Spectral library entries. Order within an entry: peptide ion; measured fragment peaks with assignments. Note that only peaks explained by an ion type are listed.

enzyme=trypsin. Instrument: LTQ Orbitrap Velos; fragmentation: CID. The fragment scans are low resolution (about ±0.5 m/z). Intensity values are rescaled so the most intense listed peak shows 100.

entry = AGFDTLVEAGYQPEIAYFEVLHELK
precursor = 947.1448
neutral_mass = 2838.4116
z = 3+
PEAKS
moz:1588.91 rel:7 ann:y(13)+i
moz:1587.91 rel:10 ann:y(13)
moz:1252.57 rel:2 ann:b(12)
moz:1249.74 rel:3 ann:y(10)+i
moz:1248.67 rel:5 ann:y(10)
moz:1226.25 rel:4 ann:b(22)^2
moz:1225.53 rel:11 ann:y(21)^2
moz:1178.66 rel:3 ann:y(9)+i
moz:1177.69 rel:4 ann:y(9)
moz:1174.96 rel:22 ann:y(20)^2
moz:1125.51 rel:3 ann:b(11)+i
moz:1124.51 rel:4 ann:b(11)
moz:1118.41 rel:90 ann:y(19)^2
moz:1068.84 rel:100 ann:y(18)^2
moz:1059.80 rel:15 ann:y(18)-H2O^2
moz:1015.65 rel:2 ann:y(8)+i
moz:1014.70 rel:3 ann:y(8)
moz:1004.34 rel:55 ann:y(17)^2
moz:968.78 rel:79 ann:y(16)^2
moz:961.53 rel:2 ann:b(10)
moz:905.49 rel:7 ann:b(9)+i
moz:904.46 rel:23 ann:b(9)
moz:887.54 rel:3 ann:b(9)-H2O+i
moz:886.43 rel:9 ann:b(9)-H2O
moz:858.67 rel:9 ann:y(14)^2
moz:850.50 rel:3 ann:y(7)-NH3
moz:834.43 rel:4 ann:b(8)+i
moz:833.41 rel:10 ann:b(8)
moz:816.42 rel:3 ann:b(8)-H2O+i
moz:815.39 rel:4 ann:b(8)-H2O
moz:794.64 rel:26 ann:y(13)^2
moz:738.51 rel:2 ann:y(6)
moz:705.40 rel:3 ann:b(7)+i
moz:704.42 rel:11 ann:b(7)
moz:686.38 rel:9 ann:b(7)-H2O
moz:606.42 rel:2 ann:b(6)+i
moz:605.32 rel:9 ann:b(6)
moz:588.40 rel:2 ann:b(6)-H2O+i
moz:587.28 rel:7 ann:b(6)-H2O
moz:526.31 rel:2 ann:y(4)
moz:492.29 rel:2 ann:b(5)
moz:391.25 rel:3 ann:b(4)
ID confidence: confident, 99%

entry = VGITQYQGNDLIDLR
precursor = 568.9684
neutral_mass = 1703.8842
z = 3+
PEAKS
moz:1077.54 rel:15 ann:b(10)+i
moz:1076.52 rel:30 ann:b(10)
moz:915.52 rel:14 ann:y(8)
moz:790.44 rel:19 ann:b(7)
moz:744.47 rel:15 ann:y(6)
moz:652.08 rel:31 ann:b(12)^2
moz:629.44 rel:24 ann:y(5)
moz:603.96 rel:54 ann:y(10)^2
moz:538.87 rel:23 ann:b(10)^2
moz:517.35 rel:23 ann:y(4)+i
moz:516.35 rel:100 ann:y(4)
moz:404.21 rel:7 ann:y(3)+i
moz:403.23 rel:52 ann:y(3)
moz:288.17 rel:15 ann:y(2)
ID confidence: confident, 99%

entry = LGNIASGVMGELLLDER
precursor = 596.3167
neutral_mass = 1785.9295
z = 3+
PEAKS
moz:1255.71 rel:15 ann:b(13)
moz:1143.74 rel:7 ann:b(12)+i
moz:1142.63 rel:44 ann:b(12)
moz:1030.58 rel:7 ann:b(11)+i
moz:1029.60 rel:30 ann:b(11)
moz:900.60 rel:5 ann:b(10)
moz:887.44 rel:5 ann:y(7)
moz:843.54 rel:5 ann:b(9)
moz:799.90 rel:5 ann:y(15)-H2O^2
moz:758.44 rel:11 ann:y(6)
moz:695.41 rel:19 ann:y(13)^2 or b(8)-NH3
moz:685.09 rel:72 ann:b(14)^2
moz:659.94 rel:13 ann:y(12)^2
moz:646.52 rel:11 ann:y(5)+i
moz:645.37 rel:55 ann:y(5)
moz:628.35 rel:61 ann:b(13)^2
moz:619.38 rel:6 ann:b(13)-H2O^2
moz:571.84 rel:26 ann:b(12)^2
moz:556.27 rel:7 ann:b(6)
moz:538.37 rel:24 ann:b(6)-H2O or y(9)^2
moz:533.39 rel:9 ann:y(4)+i
moz:532.33 rel:100 ann:y(4)
moz:514.28 rel:9 ann:y(4)-H2O
moz:472.88 rel:6 ann:y(8)^2
moz:469.38 rel:10 ann:b(5)
moz:419.20 rel:60 ann:y(3)
moz:398.31 rel:6 ann:b(4)
moz:379.91 rel:10 ann:y(6)^2
moz:323.27 rel:5 ann:y(5)^2
moz:304.14 rel:13 ann:y(2)
ID confidence: confident, 99%

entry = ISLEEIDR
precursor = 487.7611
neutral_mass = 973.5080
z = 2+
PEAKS
moz:862.46 rel:4 ann:y(7)+i
moz:861.46 rel:44 ann:y(7)
moz:843.48 rel:6 ann:y(7)-H2O
moz:775.40 rel:10 ann:y(6)+i
moz:774.43 rel:100 ann:y(6)
moz:661.35 rel:56 ann:y(5)
moz:572.19 rel:9 ann:b(5)
moz:554.28 rel:3 ann:b(5)-H2O
moz:533.39 rel:4 ann:y(4)+i
moz:532.30 rel:33 ann:y(4)
moz:478.59 rel:51 ann:parent-H2O^2
moz:443.25 rel:14 ann:b(4)
moz:415.29 rel:3 ann:a(4)
moz:403.24 rel:16 ann:y(3)
moz:387.72 rel:35 ann:y(6)^2
moz:314.26 rel:5 ann:b(3)
moz:296.16 rel:14 ann:b(3)-H2O
moz:290.13 rel:7 ann:y(2)
moz:201.04 rel:19 ann:b(2)
moz:175.16 rel:4 ann:y(1)
moz:173.07 rel:8 ann:a(2)
ID confidence: confident, 99%

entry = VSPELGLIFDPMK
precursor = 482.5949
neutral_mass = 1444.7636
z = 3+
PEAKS
moz:809.64 rel:10 ann:b(8)
moz:751.42 rel:2 ann:y(6)+i
moz:750.45 rel:24 ann:y(6)
moz:697.46 rel:10 ann:b(7)+i
moz:696.40 rel:75 ann:b(7)
moz:673.92 rel:3 ann:y(12)^2
moz:638.34 rel:11 ann:y(5)+i
moz:637.33 rel:100 ann:y(5)
moz:630.45 rel:54 ann:y(11)^2
moz:583.34 rel:28 ann:b(6)
moz:526.39 rel:4 ann:b(5)
moz:490.18 rel:7 ann:y(4)
moz:460.75 rel:6 ann:y(8)^2
moz:432.34 rel:7 ann:y(7)^2
moz:405.28 rel:39 ann:b(8)^2
moz:375.58 rel:39 ann:y(6)^2
moz:348.64 rel:8 ann:b(7)^2
moz:319.16 rel:11 ann:y(5)^2
moz:187.10 rel:4 ann:b(2)
ID confidence: confident, 99%